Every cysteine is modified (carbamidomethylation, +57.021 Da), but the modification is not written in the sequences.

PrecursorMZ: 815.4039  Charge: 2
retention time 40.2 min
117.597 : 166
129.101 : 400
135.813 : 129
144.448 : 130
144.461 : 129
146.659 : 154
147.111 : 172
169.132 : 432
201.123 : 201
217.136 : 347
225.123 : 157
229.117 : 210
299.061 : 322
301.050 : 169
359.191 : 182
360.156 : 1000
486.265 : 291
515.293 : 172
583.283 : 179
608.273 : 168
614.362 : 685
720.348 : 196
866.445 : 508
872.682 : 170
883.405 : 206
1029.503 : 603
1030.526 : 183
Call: LMDLQYHDVRPDK
Confidence: near certain
Chemical formula: C71H112N20O22S
Calculated mass: 1628.7981 Da
Error: -3.0 ppm
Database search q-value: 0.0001
Source protein: Pup deamidase/depupylase (dop, A0A0K2GGI6)
Neutral mass: 1628.793 Da
Residues whose order the peaks leave open: L1-D3, L4-Q5, H7-D8, P11-D12
Peak identities: 129.101 (y1-18), 147.111 (y1), 201.123 (int(DL-28)), 217.136 (a2), 229.117 (int(DL)), 359.191 (y3), 360.156 (b3), 515.293 (y4), 583.283 (b5-18), 614.362 (y5), 866.445 (y7), 883.405 (b7-18), 1029.503 (y8)

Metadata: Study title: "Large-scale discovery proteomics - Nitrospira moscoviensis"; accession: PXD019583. Source organism: Nitrospira moscoviensis. Sample details: run type: fraction series; strain: M-1; genome: NZ_CP011801.1; material: cells; medium: NOB mineral salts medium with nitrite; setting: membrane bioreactor, steady state; extract: soluble protein fraction, high pH reversed-phase fractionated; fraction: high pH fraction 4. For digestion, trypsin was used. The instrument used was Q Exactive.